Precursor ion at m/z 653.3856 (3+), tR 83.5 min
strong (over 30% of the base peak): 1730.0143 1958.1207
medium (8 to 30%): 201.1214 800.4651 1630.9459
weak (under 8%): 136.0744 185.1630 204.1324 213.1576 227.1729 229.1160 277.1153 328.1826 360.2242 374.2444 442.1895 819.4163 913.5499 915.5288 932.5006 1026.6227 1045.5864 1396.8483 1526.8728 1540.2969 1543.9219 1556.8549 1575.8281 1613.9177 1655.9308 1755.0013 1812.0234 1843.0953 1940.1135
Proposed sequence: DIVSFKELLLGANRVVGK
Confidence: very strong
PTMs: none
Elemental formula: C89H152N24O25
Calculated monoisotopic mass: 1957.1360 Da
Error: -0.5 ppm
Explained intensity: 93%
Cleavages seen: 13 of 17
Measured neutral mass: 1957.135 Da
Order not shown by the fragments: K6-E7, G11-R14
Fragment assignments: 185.16 internal-IV-28; 201.12 a2; 204.13 y2; 213.16 internal-IV; 227.17 internal-LL; 229.12 b2; 328.18 b3; 800.47 y8; 819.42 b7; 913.55 y9; 932.50 b8; 1026.62 y10; 1045.59 b9; 1396.85 y13; 1543.92 y14; 1556.85 b14; 1613.92 y15-17; 1630.95 y15; 1655.93 b15; 1730.01 y16; 1755.00 b16; 1812.02 b17; 1843.10 y17; 1958.12 p

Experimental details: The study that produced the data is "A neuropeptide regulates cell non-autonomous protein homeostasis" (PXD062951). Sample organism: Caenorhabditis elegans. The sample: material: whole worms (adult hermaphrodites); time: day 2 of adulthood; medium: liquid culture with E. coli OP50; extract: methanol/water/acetic acid peptide extract, delipidated, size-excluded, C18 desalted. The peptides under study were measured in the absence of a protease digestion step. Mass spectrometer used: Q Exactive.